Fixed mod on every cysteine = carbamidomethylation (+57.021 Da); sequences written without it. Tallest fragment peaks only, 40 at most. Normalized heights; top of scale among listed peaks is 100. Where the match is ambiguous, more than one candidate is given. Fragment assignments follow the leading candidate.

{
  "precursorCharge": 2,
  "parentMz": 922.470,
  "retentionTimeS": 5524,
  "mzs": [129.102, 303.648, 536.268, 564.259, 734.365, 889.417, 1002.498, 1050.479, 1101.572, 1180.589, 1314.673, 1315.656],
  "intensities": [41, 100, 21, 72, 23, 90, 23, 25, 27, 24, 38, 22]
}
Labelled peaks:
m/z 889.417: y7
m/z 1002.498: y8 +I
m/z 1101.572: y9 +V
m/z 1314.673: y11 +NV
Matches:
* ASANSVNVVIPYFGYSR, probability 90%
Molecular formula: C84H126N22O25; Calculated mass: 1842.9264 Da; Share of listed intensity explained: 35%; Bonds covered: 4 of 16; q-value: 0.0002; Protein's organism: Streptococcus mutans

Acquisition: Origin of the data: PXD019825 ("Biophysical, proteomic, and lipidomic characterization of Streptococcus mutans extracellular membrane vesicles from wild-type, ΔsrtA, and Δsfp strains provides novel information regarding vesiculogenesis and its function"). The sample analysed here came from Streptococcus mutans serotype C. Conditions of this sample: material: cytoplasmic membrane; medium: Terleckyj defined medium; genotype: sfp deletion. Protease for the digest: trypsin. Instrument of acquisition: Q Exactive HF.